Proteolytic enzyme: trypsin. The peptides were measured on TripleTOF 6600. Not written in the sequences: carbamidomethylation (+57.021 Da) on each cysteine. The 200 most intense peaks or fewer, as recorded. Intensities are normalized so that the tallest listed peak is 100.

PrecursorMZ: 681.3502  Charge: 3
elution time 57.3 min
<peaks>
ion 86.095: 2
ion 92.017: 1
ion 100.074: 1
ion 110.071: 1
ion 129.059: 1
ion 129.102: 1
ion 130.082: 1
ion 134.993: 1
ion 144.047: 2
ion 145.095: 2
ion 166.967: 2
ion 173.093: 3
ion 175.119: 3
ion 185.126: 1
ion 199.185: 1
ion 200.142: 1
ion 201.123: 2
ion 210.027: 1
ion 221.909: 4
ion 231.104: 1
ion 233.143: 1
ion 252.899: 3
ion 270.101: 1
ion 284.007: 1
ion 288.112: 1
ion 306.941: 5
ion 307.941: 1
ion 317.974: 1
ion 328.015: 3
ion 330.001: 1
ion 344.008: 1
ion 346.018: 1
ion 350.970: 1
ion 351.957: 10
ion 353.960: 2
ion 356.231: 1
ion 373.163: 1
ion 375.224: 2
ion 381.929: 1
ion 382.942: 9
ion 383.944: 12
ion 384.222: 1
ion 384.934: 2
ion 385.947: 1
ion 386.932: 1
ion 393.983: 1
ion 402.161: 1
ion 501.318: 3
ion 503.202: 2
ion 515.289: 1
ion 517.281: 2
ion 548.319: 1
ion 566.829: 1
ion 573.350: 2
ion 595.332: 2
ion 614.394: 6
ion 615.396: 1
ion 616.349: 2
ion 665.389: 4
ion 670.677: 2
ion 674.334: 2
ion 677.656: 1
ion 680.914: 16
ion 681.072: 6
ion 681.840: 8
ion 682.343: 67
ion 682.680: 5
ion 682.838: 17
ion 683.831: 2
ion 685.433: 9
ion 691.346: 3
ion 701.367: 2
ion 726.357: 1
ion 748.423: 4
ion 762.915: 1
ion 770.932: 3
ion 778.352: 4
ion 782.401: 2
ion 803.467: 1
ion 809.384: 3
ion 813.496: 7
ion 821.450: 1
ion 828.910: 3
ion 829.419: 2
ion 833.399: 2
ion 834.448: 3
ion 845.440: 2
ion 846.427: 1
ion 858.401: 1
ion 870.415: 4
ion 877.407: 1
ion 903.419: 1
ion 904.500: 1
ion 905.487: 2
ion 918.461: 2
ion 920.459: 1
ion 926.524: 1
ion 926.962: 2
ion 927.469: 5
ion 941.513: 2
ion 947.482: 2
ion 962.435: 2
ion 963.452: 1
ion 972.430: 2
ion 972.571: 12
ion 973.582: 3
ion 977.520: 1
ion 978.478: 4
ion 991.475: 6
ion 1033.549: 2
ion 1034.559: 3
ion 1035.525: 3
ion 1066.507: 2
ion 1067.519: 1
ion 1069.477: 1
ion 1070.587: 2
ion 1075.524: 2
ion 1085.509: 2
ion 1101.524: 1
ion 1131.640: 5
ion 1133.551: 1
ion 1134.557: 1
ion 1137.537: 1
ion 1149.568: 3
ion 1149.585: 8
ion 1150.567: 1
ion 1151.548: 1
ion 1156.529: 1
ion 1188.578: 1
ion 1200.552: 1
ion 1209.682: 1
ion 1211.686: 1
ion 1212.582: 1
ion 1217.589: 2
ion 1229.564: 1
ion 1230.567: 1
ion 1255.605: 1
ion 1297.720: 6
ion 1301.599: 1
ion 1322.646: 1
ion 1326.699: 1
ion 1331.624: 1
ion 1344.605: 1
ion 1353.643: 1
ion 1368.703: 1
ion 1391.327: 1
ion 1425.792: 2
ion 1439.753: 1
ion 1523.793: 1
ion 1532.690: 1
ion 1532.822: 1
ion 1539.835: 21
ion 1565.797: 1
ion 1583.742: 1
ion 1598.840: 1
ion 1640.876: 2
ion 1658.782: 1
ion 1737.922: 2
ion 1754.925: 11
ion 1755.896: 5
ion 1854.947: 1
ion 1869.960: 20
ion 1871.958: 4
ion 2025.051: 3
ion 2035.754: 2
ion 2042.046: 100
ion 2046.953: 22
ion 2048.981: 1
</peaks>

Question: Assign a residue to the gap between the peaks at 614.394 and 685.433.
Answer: gap=71.039; residue=alanine (A); residue mass=71.037

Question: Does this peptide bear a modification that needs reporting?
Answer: None to report.

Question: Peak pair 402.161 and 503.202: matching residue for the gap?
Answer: The step is 101.041; threonine (T) has residue mass 101.048 and matches it.

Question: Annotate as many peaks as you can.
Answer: 86.095 imm(L/I); 145.095 a2; 173.093 b2; 175.119 y1; 402.161 b4; 501.318 y4; 503.202 b5; 614.394 y5; 615.396 y5 isotope; 685.433 y6; 813.496 y7; 926.962 y16-NH3++; 972.430 b9; 1070.587 y9; 1209.682 y10-NH3; 1229.564 b11; 1230.567 b11 isotope; 1297.720 y11; 1425.792 y12; 1539.835 y13; 1640.876 y14; 1737.922 y15-NH3; 1754.925 y15; 1869.960 y16; 2042.046 prec

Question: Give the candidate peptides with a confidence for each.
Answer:
1) ATDNTNQAREQQALNVLR (prob. 0.99)

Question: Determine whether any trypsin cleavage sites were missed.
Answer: The number of missed sites is 1: after R9.

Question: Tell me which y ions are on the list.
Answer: y1, y4, y5, y6, y7, y9, y11, y12, y13, y14, y15 and y16.

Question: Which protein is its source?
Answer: Peptidylprolyl isomerase (U0037_28030, A0ACD4XS70), residues 391 to 408 (other genes whose proteins hold it: 1).